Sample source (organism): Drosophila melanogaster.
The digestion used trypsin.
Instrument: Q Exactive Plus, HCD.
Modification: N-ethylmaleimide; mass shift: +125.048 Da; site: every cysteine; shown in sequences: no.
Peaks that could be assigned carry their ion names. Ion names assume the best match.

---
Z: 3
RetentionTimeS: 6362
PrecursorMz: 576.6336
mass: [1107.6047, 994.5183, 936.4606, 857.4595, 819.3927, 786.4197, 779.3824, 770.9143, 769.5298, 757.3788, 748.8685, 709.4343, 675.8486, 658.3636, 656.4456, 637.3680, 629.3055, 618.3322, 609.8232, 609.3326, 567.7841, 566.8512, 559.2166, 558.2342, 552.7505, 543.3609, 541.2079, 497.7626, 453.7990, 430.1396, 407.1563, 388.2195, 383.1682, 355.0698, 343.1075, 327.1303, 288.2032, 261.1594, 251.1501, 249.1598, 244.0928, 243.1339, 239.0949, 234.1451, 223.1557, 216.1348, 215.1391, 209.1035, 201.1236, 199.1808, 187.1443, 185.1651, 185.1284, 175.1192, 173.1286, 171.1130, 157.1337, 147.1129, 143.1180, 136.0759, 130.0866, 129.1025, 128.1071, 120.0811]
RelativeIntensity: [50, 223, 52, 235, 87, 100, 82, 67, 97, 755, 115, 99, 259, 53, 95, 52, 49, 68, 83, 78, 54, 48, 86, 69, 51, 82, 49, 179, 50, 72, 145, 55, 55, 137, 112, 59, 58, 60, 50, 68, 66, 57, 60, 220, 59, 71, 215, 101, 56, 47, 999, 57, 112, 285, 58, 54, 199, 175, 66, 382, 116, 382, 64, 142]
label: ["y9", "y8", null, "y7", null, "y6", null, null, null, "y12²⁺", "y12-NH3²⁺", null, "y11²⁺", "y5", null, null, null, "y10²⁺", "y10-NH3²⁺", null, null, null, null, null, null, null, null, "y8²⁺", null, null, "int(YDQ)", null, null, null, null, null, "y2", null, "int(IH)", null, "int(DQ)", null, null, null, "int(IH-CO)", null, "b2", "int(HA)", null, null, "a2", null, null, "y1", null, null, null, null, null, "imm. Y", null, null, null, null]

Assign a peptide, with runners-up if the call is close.
TLYDQIHAQQNQLR
Confidence: very high

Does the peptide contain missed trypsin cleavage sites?
No, none.